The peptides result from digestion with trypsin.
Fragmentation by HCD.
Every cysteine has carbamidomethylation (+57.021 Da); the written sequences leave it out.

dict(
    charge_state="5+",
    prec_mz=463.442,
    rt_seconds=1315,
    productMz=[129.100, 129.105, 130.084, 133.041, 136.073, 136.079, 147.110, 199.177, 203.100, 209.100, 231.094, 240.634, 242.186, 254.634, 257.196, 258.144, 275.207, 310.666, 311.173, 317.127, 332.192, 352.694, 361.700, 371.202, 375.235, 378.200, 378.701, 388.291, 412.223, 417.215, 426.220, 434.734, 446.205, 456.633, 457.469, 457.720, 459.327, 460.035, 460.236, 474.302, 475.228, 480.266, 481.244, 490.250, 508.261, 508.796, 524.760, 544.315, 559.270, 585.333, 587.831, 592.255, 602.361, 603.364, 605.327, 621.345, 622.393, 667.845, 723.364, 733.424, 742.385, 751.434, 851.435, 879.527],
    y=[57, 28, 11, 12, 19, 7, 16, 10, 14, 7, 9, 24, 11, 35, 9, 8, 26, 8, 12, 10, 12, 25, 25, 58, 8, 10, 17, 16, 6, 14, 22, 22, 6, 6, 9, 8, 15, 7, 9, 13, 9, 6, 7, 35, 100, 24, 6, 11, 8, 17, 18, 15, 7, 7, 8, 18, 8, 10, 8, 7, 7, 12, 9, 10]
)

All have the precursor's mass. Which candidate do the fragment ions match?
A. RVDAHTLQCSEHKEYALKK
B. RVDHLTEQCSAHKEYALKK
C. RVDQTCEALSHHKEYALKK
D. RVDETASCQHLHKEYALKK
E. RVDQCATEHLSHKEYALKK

Option B: RVDHLTEQCSAHKEYALKK.

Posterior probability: 99%
Assignments: [(130.08, "y(1)-NH3"), (136.07, "Y immonium"), (147.11, "y(1)"), (209.10, "int. AH"), (231.09, "int. TE"), (242.19, "int. LK"), (254.63, "b(4) 2+"), (257.20, "y(2)-H2O"), (258.14, "int. KE"), (275.21, "y(2)"), (311.17, "b(5) 2+"), (352.69, "b(6)-H2O 2+"), (361.70, "b(6) 2+"), (371.20, "b(3)"), (388.29, "y(3)"), (417.22, "b(7)-H2O 2+"), (426.22, "b(7) 2+"), (459.33, "y(4)"), (460.04, "prec-NH3 5+"), (460.24, "prec-NH3 5+ iso1"), (480.27, "a(4)"), (481.24, "b(8)-H2O 2+"), (490.25, "b(8) 2+"), (508.26, "b(4)"), (508.80, "y(8) 2+"), (544.32, "y(9) 2+"), (587.83, "y(10) 2+"), (621.35, "b(5)"), (622.39, "y(5)"), (667.85, "y(11) 2+"), (723.36, "y(12)-NH3 2+"), (733.42, "y(6)-H2O"), (751.43, "y(6)"), (851.44, "b(7)"), (879.53, "y(7)")]